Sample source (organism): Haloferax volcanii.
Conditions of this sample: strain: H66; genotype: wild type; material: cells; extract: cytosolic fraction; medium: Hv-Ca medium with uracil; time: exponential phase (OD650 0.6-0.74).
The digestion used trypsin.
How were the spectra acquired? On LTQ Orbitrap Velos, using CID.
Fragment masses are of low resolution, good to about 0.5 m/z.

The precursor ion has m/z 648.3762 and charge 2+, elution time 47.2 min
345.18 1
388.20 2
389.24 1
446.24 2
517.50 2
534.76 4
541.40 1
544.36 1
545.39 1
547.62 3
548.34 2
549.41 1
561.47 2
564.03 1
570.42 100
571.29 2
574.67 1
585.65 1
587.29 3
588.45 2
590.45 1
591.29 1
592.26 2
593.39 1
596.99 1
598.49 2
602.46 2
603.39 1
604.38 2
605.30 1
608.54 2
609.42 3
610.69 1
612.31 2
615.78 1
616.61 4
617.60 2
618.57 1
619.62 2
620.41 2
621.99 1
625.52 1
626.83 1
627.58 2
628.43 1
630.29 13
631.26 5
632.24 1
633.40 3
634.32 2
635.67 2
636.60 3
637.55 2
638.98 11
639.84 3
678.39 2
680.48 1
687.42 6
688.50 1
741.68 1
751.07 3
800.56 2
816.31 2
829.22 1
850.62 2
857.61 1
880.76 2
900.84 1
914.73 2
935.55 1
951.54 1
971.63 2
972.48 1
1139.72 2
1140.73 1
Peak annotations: 446.24 is y4; 616.61 is y6; 687.42 is y7; 800.56 is y8; 914.73 is y9; 971.63 is y10; 570.42 is y12²⁺; 609.42 is b7; 850.62 is b10; 592.26 is b7-NH3; 638.98 is prec-H2O²⁺; 617.60 is y6 isotope; 688.50 is y7 isotope; 972.48 is y10 isotope
Call: GVPAGNIAAVTGLR
Estimated probability: 0.99
Other possibilities: none
Intensity explained: 55% | Bonds covered: 7 of 13 | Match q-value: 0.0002 | Taxon: Haloferax volcanii | Precursor neutral mass: 1294.738 Da